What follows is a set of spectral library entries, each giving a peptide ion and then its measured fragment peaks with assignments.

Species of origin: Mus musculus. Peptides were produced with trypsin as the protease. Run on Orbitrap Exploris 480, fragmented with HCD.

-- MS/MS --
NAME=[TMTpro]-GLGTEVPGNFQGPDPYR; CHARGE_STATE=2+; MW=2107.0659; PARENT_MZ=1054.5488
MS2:
136.076:3 "imm. Y"
138.056:4
175.120:24 "y1"
230.172:17
232.178:4
233.130:3
233.182:6
305.216:11 "intact tag"
362.237:9 "b1"
388.291:3
404.285:6
417.227:3 "y3-H2O"
418.211:8 "y3-NH3"
435.238:100 "y3"
447.328:5 "a2"
451.323:10
475.323:5 "b2"
532.345:4 "b3"
633.394:5 "b4"
704.340:7 "y6"
725.873:3
734.440:5 "a5"
744.427:3 "b5-H2O"
762.437:24 "b5"
776.452:5
813.357:11
833.511:6 "a6"
861.506:25 "b6"
983.539:13
1021.573:3
1125.588:4
1230.563:3 "y11-NH3"
1247.587:27 "y11"
1346.655:7 "y12"
1518.737:4
1633.767:8 "y15"
1933.943:3
1935.952:3
1946.944:13
1951.961:14
Confidence: confident